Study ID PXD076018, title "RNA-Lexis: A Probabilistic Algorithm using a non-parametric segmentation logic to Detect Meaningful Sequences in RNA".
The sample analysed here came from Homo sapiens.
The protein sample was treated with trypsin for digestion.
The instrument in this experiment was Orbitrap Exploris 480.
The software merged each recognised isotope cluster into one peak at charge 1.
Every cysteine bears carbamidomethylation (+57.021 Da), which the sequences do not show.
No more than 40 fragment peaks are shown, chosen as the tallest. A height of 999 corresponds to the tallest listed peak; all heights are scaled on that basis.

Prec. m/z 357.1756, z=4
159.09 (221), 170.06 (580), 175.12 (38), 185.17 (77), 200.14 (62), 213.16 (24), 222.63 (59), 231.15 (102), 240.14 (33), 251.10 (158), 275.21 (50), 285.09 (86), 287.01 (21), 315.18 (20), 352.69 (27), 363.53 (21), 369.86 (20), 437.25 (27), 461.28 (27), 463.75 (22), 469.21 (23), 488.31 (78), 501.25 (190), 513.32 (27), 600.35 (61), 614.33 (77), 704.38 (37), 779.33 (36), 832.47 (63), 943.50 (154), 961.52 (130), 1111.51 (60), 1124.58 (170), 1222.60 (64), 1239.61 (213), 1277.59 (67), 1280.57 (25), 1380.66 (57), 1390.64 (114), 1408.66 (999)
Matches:
1) WDYEKNEWKK	99%
Chemical formula: C67H92N16O19; Theoretical neutral mass: 1424.6725 Da; Precursor error: +0.6 ppm; Bond coverage: 7 of 9; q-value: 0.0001; Precursor neutral mass: 1424.673 Da
Assigned peaks:
* 159.09 = imm(W)
* 222.63 = y_3-NH3^2
* 231.15 = y_3^2
* 275.21 = y_2
* 352.69 = y_5^2
* 704.38 = y_5
* 832.47 = y_6
* 943.50 = y_7-H2O
* 961.52 = y_7
* 1124.58 = y_8
* 1239.61 = y_9